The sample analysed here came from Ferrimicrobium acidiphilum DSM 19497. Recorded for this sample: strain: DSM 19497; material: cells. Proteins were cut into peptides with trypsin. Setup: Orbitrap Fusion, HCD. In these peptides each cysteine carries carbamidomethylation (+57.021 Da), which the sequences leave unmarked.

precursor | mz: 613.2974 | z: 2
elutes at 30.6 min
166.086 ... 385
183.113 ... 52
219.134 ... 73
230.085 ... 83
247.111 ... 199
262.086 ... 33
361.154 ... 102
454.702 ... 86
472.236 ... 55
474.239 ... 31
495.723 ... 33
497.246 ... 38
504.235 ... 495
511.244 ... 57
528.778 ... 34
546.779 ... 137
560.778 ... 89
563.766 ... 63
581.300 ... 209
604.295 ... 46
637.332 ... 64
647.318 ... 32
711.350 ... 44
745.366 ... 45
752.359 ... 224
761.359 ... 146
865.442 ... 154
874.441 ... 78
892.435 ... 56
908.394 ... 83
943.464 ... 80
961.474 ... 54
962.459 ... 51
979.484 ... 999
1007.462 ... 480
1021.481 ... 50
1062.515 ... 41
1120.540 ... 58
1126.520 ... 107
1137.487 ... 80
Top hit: VM[Oxidation]NLDRFDLS [0.99]
PTMs: oxidation on M2 | Theoretical neutral mass: 1224.5809 Da | Precursor mass error: -0.5 ppm | Share of listed intensity explained: 73% | Bonds covered: 9 of 9 | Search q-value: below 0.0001 | From protein: Catalase-peroxidase (katG, A0A0D8FQQ1) | Location: 724-733 | Precursor neutral mass: 1224.580 Da | Order not fixed by the main ion series: none
Peaks accounted for:
166.086 ... 385 "unknown"
183.113 ... 52 "b2-CH4SO"
219.134 ... 73 "y2"
230.085 ... 83 "unknown"
247.111 ... 199 "b2"
262.086 ... 33 "int. M[Oxidation]N"
361.154 ... 102 "b3"
454.702 ... 86 "unknown"
472.236 ... 55 "unknown"
474.239 ... 31 "b4"
495.723 ... 33 "b8-NH3 2+"
497.246 ... 38 "unknown"
504.235 ... 495 "b8 2+"
511.244 ... 57 "unknown"
528.778 ... 34 "unknown"
546.779 ... 137 "unknown"
560.778 ... 89 "b9 2+"
563.766 ... 63 "y9 2+"
581.300 ... 209 "p-CH4SO 2+"
604.295 ... 46 "p-H2O 2+"
637.332 ... 64 "y5"
647.318 ... 32 "unknown"
711.350 ... 44 "unknown"
745.366 ... 45 "b6"
752.359 ... 224 "y6"
761.359 ... 146 "unknown"
865.442 ... 154 "y7"
874.441 ... 78 "unknown"
892.435 ... 56 "b7"
908.394 ... 83 "unknown"
943.464 ... 80 "b8-CH4SO"
961.474 ... 54 "y8-H2O"
962.459 ... 51 "y8-NH3"
979.484 ... 999 "y8"
1007.462 ... 480 "b8"
1021.481 ... 50 "unknown"
1062.515 ... 41 "y9-CH4SO"
1120.540 ... 58 "b9"
1126.520 ... 107 "y9"
1137.487 ... 80 "unknown"